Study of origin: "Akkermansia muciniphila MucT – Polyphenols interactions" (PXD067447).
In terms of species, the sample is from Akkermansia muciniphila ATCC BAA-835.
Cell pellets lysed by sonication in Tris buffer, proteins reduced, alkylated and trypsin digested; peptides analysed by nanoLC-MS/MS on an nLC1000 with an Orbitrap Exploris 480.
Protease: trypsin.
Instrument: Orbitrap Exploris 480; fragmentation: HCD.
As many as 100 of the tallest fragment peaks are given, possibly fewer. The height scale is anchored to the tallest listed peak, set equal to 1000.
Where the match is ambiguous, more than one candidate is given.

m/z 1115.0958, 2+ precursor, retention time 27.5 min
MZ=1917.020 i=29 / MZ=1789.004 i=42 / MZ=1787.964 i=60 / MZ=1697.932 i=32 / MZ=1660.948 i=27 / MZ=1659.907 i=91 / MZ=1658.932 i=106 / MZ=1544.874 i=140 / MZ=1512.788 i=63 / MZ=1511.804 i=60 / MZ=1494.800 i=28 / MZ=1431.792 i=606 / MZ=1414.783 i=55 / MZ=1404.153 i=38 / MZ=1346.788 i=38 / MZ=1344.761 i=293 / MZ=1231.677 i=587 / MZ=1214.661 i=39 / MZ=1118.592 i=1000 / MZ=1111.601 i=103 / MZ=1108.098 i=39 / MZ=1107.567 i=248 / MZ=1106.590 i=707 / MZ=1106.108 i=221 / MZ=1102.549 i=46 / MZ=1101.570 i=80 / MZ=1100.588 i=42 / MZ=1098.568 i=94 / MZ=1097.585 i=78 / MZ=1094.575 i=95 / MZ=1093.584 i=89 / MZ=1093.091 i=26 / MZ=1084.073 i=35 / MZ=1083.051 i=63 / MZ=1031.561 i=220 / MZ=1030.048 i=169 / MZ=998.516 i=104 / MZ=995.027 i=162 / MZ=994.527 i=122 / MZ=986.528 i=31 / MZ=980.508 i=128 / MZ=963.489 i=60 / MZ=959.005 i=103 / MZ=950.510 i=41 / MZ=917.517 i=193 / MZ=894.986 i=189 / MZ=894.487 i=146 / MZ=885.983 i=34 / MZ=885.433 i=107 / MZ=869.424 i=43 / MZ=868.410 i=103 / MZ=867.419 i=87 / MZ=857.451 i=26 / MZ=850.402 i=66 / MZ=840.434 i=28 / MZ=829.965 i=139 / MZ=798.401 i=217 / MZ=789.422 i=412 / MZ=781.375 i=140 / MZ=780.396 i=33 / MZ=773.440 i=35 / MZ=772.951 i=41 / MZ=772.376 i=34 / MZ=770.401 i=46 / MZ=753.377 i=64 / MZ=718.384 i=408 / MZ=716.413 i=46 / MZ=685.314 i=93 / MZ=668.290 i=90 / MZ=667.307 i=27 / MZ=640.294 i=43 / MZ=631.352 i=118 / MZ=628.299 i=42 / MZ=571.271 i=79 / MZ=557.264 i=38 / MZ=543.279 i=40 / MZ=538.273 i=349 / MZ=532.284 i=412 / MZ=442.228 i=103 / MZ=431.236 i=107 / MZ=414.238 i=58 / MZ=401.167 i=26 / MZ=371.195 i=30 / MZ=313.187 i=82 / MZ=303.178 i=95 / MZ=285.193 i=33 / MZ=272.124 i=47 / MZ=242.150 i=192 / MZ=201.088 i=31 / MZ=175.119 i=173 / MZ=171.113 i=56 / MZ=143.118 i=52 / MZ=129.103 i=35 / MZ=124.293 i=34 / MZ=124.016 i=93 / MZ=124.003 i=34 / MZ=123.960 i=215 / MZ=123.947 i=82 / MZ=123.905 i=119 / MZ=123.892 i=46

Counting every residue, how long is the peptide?
21 residues.

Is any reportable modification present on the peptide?
The answer is no.

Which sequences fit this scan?
GLAAEENLSLISNKASVTQQR [confident]

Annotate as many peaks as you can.
mz,ion
175.119,y1
303.178,y2
431.236,y3
532.284,y4
631.352,y5
718.384,y6
789.422,y7
917.517,y8
1031.561,y9
1118.592,y10
1231.677,y11
1344.761,y12
1431.792,y13
1544.874,y14
1658.932,y15
829.965,y15 2+
1787.964,y16
894.487,y16 2+
1917.020,y17
959.005,y17 2+
994.527,y18 2+
1030.048,y19 2+
171.113,b2
242.150,b3
313.187,b4
442.228,b5
571.271,b6
685.314,b7
798.401,b8
885.433,b9
998.516,b10
1111.601,b11
1511.804,b15
1100.588,y10-H2O
1101.570,y10-NH3
667.307,b7-H2O
668.290,b7-NH3
780.396,b8-H2O
781.375,b8-NH3
867.419,b9-H2O
868.410,b9-NH3
980.508,b10-H2O
1093.584,b11-H2O
1094.575,b11-NH3
143.118,a2
285.193,a4
414.238,a5
543.279,a6
770.401,a8
1106.590,precursor-NH3 2+
201.088,int. AE
272.124,int. AAE
401.167,int. AAEE
894.986,y16 2+ isotope
995.027,y18 2+ isotope

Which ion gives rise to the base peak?
The ion y10 gives the peak at m/z 1118.592; it corresponds to the last 10 residues (SNKASVTQQR), charge 1+.

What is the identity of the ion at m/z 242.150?
The ion at m/z 242.150 is b3, corresponding to the first 3 residues (GLA), charge 1+.

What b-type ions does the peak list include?
b2, b3, b4, b5, b6, b7, b8, b9, b10, b11 and b15.

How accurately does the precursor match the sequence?
+0.4 ppm, based on a calculated m/z of 1115.0953.